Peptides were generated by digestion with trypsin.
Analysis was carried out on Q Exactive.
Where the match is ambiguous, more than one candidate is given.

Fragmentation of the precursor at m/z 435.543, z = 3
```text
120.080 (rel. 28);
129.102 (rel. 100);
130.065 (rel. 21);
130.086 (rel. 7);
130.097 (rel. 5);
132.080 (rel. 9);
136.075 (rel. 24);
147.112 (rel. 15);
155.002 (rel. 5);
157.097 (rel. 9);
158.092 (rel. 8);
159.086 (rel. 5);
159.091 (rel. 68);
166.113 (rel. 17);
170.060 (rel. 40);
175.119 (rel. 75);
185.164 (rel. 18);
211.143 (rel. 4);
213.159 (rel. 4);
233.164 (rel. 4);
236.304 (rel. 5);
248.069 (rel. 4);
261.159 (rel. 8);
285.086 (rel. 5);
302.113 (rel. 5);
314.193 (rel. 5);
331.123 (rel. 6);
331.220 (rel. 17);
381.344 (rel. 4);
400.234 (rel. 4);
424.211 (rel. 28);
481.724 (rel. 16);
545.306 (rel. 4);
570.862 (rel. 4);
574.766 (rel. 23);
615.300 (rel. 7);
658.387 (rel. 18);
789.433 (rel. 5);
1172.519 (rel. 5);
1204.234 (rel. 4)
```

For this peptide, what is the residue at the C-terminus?
Arginine (R).

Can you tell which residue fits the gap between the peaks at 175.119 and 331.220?
The peaks are 156.101 apart, matching arginine (R) with residue mass 156.101.

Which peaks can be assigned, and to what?
129.102: a2 | 157.097: b2 | 158.092: y1-NH3 | 159.091: imm W | 166.113: y2²⁺ | 175.119: y1 | 302.113: int(WD) | 314.193: y2-NH3 | 331.123: int(DTN) | 331.220: y2 | 424.211: y6²⁺ | 481.724: y7²⁺ | 574.766: y8²⁺ | 615.300: y4-NH3

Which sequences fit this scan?
GVWDTNWDRR (99%)

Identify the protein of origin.
Serine/threonine-protein phosphatase PGAM5, mitochondrial (Pgam5, Q8BX10), residues 55 to 64.